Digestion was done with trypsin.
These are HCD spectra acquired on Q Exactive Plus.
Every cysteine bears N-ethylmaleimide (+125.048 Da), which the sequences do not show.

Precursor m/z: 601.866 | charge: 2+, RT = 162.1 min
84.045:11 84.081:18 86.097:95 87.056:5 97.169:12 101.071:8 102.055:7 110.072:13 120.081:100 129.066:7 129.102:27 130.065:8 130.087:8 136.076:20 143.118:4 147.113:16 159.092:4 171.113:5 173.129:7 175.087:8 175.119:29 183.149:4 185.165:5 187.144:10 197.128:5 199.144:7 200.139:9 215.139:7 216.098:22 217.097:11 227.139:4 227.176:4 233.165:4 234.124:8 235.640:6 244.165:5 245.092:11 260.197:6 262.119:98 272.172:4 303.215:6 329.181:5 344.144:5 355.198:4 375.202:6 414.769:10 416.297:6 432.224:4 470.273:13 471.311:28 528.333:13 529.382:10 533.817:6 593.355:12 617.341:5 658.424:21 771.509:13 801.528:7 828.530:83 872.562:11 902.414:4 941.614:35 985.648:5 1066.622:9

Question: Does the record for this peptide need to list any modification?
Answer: The answer is no.

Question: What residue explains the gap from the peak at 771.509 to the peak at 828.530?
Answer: The gap equals 57.021 and corresponds to glycine (G), which has a residue mass of 57.021.

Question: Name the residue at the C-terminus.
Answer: That is arginine (R).

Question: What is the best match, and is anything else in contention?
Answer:
- FNIGLELLKR (99%)

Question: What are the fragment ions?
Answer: immonium E-H2O at 84.045 | immonium K-NH3 at 84.081 | immonium L/I at 86.097 | immonium N at 87.056 | immonium E at 102.055 | immonium F at 120.081 | int. IG-CO at 143.118 | int. IG at 171.113 | y1 at 175.119 | int. LL at 227.176 | a2 at 234.124 | b2-NH3 at 245.092 | b2 at 262.119 | y2 at 303.215 | b3 at 375.202 | y7 2+ at 414.769 | y3 at 416.297 | b4 at 432.224 | y8 2+ at 471.311 | y9 2+ at 528.333 | y4 at 529.382 | p-NH3 2+ at 593.355 | y5 at 658.424 | y6 at 771.509 | y7 at 828.530 | y8 at 941.614